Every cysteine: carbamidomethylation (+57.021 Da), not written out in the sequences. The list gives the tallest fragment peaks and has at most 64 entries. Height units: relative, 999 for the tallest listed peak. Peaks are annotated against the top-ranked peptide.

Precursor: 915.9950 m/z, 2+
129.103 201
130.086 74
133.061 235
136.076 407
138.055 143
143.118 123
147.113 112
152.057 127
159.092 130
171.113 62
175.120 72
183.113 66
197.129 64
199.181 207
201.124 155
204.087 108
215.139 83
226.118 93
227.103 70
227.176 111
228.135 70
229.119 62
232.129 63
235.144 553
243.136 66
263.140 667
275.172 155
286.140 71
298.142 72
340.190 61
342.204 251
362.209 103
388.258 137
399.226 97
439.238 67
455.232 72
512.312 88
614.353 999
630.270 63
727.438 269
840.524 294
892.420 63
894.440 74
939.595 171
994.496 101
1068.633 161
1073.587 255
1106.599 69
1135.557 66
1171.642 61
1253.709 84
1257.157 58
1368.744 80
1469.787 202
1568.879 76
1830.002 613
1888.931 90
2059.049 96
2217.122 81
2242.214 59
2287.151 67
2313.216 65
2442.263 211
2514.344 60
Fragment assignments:
mz,ion
614.353,y6
263.140,b2
235.144,a2
136.076,Y immonium
840.524,y8
727.438,y7
342.204,int EVL
199.181,int LL-CO
1469.787,y14
129.103,y1-H2O
939.595,y9
1068.633,y10
201.124,y2-NH3
275.172,y3
388.258,y4
143.118,int IG-CO
147.113,y1
227.176,int LL
362.209,b3
1253.709,y12
215.139,int EI-CO
1368.744,y13
1568.879,y15
130.086,y1-NH3
227.103,int PE
243.136,int EI
892.420,b8
171.113,int IG
229.119,int EV
340.190,int LPE
Candidate sequences:
1. YVVTDGQEVLLPEIGAK	confident
Modifications: none | Formula: C83H135N19O27 | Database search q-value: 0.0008 | Protein's organism: Mus musculus | Precursor neutral mass: 1829.975 Da

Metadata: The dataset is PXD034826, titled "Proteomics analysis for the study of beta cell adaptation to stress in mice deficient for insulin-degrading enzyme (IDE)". Organism: Mus musculus. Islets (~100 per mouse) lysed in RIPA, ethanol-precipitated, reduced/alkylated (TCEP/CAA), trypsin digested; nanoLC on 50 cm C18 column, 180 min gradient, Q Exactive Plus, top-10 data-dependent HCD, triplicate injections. Experimental condition: strain: NOD; material: pancreatic islets. The sample was digested using trypsin. The software merged each recognised isotope cluster into one peak at charge 1.